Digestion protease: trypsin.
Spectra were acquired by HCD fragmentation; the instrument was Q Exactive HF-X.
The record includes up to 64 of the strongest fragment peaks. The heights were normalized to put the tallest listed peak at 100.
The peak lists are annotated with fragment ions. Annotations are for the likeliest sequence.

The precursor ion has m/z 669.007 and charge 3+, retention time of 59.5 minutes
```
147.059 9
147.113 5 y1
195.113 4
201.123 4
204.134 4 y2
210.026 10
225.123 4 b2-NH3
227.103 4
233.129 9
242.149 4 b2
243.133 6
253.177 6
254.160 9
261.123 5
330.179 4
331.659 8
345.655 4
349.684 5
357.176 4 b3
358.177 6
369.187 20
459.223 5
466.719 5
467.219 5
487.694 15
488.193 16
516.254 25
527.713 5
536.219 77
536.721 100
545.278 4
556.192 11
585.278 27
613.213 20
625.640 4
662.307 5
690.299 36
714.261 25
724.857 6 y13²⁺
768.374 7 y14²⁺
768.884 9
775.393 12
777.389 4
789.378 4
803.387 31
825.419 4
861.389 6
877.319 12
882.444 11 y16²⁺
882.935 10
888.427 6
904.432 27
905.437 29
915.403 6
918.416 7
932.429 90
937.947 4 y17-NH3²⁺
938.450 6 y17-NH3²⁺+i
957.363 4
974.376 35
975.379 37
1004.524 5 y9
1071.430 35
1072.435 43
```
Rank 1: IQDLSSDELDTLRSEVGK
Match probability: 90%
Modifications: none; Formula: C83H141N23O34; Precursor neutral mass: 2003.999 Da; Order not fixed by the main ion series: I1-Q2, S6-L9, D10-V16